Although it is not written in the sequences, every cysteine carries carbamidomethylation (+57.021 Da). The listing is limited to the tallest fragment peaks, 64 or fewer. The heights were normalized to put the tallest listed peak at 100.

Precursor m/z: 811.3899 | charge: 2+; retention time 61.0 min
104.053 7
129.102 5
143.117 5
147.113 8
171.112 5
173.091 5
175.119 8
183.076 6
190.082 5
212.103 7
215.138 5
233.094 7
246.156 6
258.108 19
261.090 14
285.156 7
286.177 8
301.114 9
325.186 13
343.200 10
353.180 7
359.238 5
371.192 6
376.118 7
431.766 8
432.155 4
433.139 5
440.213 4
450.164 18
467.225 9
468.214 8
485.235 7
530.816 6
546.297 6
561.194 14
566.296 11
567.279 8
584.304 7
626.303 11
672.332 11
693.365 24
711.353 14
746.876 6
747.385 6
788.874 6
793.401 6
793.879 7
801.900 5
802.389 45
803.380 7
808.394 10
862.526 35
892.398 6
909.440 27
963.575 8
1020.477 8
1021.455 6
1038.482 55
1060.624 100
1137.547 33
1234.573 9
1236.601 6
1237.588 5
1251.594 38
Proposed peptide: EAGLNVETDFRNEK
Confidence: 99%
Chemical formula: C68H108N20O26; Calculated mass: 1620.7744 Da; Backbone bonds with an ion: 11 of 13; Measured neutral mass: 1620.765 Da
Fragment annotation: [(147.113, "y1"), (546.297, "y4"), (693.365, "y5"), (808.394, "y6"), (909.440, "y7"), (1038.482, "y8"), (1137.547, "y9"), (1251.594, "y10"), (626.303, "y10^2"), (711.353, "y12^2"), (746.876, "y13^2"), (258.108, "b3"), (371.192, "b4"), (485.235, "b5"), (584.304, "b6"), (129.102, "y1-H2O"), (1020.477, "y8-H2O"), (1021.455, "y8-NH3"), (1234.573, "y10-NH3"), (183.076, "b2-H2O"), (353.180, "b4-H2O"), (467.225, "b5-H2O"), (566.296, "b6-H2O"), (567.279, "b6-NH3"), (173.091, "a2"), (343.200, "a4"), (802.389, "prec-H2O^2"), (143.117, "internal-GL-CO"), (171.112, "internal-GL"), (285.156, "internal-GLN"), (747.385, "y13^2+i")]

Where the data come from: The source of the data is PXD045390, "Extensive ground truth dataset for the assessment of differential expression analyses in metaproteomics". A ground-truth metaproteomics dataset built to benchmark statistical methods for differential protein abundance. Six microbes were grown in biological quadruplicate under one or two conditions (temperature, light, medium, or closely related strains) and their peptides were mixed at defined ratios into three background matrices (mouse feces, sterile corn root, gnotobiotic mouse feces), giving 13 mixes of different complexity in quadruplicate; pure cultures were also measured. Peptides were produced with trypsin as the protease. The measurements used Orbitrap Exploris 480 as the mass spectrometer and HCD for fragmentation.